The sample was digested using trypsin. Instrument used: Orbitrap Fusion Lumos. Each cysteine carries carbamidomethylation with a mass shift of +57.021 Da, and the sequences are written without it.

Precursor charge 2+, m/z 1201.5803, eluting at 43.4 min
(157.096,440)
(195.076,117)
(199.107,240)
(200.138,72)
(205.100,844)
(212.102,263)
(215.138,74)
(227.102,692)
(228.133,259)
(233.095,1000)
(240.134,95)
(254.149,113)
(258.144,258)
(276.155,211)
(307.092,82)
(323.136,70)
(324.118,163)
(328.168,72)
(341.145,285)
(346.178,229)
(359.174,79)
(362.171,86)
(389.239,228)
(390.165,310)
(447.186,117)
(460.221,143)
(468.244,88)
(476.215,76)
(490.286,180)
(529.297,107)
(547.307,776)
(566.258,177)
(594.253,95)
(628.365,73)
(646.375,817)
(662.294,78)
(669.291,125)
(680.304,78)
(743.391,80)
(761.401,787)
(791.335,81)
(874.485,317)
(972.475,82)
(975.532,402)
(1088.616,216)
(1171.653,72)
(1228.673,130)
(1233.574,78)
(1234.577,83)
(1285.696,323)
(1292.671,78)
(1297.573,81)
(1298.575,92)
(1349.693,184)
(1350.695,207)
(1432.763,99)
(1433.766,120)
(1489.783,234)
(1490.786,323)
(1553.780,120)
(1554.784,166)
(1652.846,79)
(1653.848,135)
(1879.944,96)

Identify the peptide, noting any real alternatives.
TMINPEYGFGGM(ox)LTIDVGTLEK [0.99]

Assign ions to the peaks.
| m/z | ion |
|---|---|
| 276.155 | y2 |
| 389.239 | y3 |
| 490.286 | y4 |
| 547.307 | y5 |
| 646.375 | y6 |
| 761.401 | y7 |
| 874.485 | y8 |
| 975.532 | y9 |
| 1088.616 | y10 |
| 1292.671 | y12 |
| 1349.693 | y13 |
| 1553.780 | y15 |
| 233.095 | b2 |
| 346.178 | b3 |
| 460.221 | b4 |
| 258.144 | y2-18 |
| 529.297 | y5-18 |
| 628.365 | y6-18 |
| 743.391 | y7-18 |
| 1171.653 | y11-64 |
| 1228.673 | y12-64 |
| 1285.696 | y13-64 |
| 1432.763 | y14-64 |
| 1489.783 | y15-64 |
| 1652.846 | y16-64 |
| 328.168 | b3-18 |
| 669.291 | b6-17 |
| 205.100 | a2 |
| 157.096 | internal VG |
| 199.107 | internal PE-28 |
| 200.138 | internal IN-28 |
| 212.102 | internal NP |
| 215.138 | internal LT |
| 227.102 | internal PE |
| 228.133 | internal IN |
| 323.136 | internal NPE-18 |
| 341.145 | internal NPE |
| 359.174 | internal MIN |
| 362.171 | internal M(ox)LT |
| 390.165 | internal PEY |
| 447.186 | internal PEYG |
| 594.253 | internal PEYGF |
| 1350.695 | y13 isotope |
| 1433.766 | y14-64 isotope |
| 1490.786 | y15-64 isotope |
| 1554.784 | y15 isotope |
| 1653.848 | y16-64 isotope |

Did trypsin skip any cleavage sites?
No missed sites.

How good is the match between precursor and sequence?
The error is -3.5 ppm, given a calculated m/z of 1201.5845.

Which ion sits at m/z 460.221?
m/z: 460.221 | Ion: b4 | Description: the first 4 residues (TMIN), charge 1+

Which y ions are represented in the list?
y2, y3, y4, y5, y6, y7, y8, y9, y10, y12, y13 and y15.